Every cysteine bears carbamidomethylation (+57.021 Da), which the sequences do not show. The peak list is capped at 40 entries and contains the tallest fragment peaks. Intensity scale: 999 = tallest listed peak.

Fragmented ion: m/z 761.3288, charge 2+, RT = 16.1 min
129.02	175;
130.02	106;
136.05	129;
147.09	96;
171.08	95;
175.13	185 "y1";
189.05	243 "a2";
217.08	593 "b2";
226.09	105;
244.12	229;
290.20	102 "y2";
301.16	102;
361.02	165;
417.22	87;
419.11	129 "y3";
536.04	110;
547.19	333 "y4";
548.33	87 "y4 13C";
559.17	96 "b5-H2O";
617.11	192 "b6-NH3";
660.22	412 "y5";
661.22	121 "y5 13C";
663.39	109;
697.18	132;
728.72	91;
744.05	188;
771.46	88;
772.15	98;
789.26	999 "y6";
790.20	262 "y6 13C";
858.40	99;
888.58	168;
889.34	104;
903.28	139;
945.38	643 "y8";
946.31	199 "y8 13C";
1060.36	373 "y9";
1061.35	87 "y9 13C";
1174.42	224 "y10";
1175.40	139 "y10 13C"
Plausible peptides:
- SEMNDGVEIQEDR - firm
Molecular formula: C59H96N18O27S
Precursor error: +1.1 ppm
Share of listed intensity explained: 67%
Backbone bonds with an ion: 10 of 12
Protein: RE13646p (PNKP, Q8MZ20)
Protein positions: 270-282
Measured neutral mass: 1520.643 Da
Stretches of unproven order: S1-E2, G6-V7

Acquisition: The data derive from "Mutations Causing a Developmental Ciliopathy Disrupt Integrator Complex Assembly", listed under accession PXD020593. The study covers Drosophila melanogaster and Homo sapiens. Sample details: strain: S2. The digest was prepared with trypsin. Tandem mass spectra were obtained on Orbitrap Fusion. Fragments were measured at unit resolution, so match them within 0.5 m/z.